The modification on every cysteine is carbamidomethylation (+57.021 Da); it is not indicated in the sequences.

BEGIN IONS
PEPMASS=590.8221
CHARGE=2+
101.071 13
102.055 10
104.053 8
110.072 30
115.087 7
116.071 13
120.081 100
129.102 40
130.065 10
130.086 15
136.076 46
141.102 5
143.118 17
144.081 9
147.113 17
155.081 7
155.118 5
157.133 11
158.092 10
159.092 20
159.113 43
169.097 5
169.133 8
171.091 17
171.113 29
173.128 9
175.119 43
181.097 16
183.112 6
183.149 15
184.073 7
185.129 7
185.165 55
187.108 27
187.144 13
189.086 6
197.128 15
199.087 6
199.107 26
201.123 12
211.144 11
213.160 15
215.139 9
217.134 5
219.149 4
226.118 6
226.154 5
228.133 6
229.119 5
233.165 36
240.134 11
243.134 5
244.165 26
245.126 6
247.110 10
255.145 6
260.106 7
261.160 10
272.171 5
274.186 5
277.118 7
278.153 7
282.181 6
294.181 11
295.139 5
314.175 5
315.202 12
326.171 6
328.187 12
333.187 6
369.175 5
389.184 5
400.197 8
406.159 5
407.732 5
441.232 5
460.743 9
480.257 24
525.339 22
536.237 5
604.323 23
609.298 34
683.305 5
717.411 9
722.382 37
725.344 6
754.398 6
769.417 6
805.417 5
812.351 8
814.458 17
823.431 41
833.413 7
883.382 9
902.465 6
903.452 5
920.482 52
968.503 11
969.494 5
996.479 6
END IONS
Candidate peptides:
#1 IFPTIEFASR (confidence 0.99)
Mods: none | Chemical formula: C56H85N13O15 | Calculated monoisotopic mass: 1179.6288 Da | Precursor mass error: +0.7 ppm | Intensity explained: 31% | Bond coverage: 7 of 9 | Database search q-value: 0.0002 | Protein's organism: Neurospora crassa
Fragment assignments:
| m/z | ion |
|---|---|
| 102.055 | imm(E) |
| 120.081 | imm(F) |
| 158.092 | y1-NH3 |
| 175.119 | y1 |
| 233.165 | a2 |
| 245.126 | y2-NH3 |
| 261.160 | b2 |
| 333.187 | y3 |
| 441.232 | PTIE internal |
| 460.743 | y8 2+ |
| 480.257 | y4 |
| 609.298 | y5 |
| 722.382 | y6 |
| 805.417 | y7-H2O |
| 823.431 | y7 |
| 902.465 | y8-H2O |
| 903.452 | y8-NH3 |
| 920.482 | y8 |

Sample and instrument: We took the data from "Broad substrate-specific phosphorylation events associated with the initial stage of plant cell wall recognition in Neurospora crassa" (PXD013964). Source species: Neurospora crassa. Sample details: strain: FGSC 2489; genotype: wild type; medium: Vogel's salts, pre-grown on 2% sucrose; treatment: glucomannodextrins; dose: 2 mM; time: 2 minute. Digestion protease: trypsin. The instrument used was Q Exactive.